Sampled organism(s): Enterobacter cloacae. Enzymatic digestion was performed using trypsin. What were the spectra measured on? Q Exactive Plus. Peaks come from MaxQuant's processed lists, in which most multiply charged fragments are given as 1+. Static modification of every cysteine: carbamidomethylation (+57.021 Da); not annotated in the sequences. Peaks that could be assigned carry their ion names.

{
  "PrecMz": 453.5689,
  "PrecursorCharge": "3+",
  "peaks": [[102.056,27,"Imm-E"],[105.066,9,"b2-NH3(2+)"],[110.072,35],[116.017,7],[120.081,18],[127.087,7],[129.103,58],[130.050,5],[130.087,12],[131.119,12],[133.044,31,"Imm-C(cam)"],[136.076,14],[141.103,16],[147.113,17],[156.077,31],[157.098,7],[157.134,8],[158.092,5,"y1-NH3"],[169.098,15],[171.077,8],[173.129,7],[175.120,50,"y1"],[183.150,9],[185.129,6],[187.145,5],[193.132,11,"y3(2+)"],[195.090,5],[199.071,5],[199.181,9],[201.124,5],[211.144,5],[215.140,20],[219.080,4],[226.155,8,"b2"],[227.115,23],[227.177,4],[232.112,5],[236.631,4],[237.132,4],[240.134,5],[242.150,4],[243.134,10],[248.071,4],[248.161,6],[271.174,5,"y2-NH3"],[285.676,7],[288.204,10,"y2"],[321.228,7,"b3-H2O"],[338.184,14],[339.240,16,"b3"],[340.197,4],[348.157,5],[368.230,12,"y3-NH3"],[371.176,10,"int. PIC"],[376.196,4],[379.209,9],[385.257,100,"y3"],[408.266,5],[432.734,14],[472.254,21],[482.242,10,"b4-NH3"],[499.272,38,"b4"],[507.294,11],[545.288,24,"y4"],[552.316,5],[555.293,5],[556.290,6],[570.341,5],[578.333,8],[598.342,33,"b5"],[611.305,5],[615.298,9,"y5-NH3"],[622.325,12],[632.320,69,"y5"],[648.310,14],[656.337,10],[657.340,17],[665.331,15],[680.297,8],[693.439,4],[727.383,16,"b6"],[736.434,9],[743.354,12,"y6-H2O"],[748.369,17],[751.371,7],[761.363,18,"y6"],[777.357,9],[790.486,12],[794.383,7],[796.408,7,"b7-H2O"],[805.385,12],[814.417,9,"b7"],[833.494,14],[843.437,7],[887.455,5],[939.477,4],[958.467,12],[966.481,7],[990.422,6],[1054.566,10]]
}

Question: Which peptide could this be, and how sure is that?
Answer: KPICVESCPLR
Confidence in the match: 99%
Also possible: -

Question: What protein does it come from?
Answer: Dimethylsulfoxide reductase, chain B (TUM16652_07020, A0ABD0BPJ2), residues 138 to 148; it is shared, with other genes numbering 6.

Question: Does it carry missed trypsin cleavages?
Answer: No.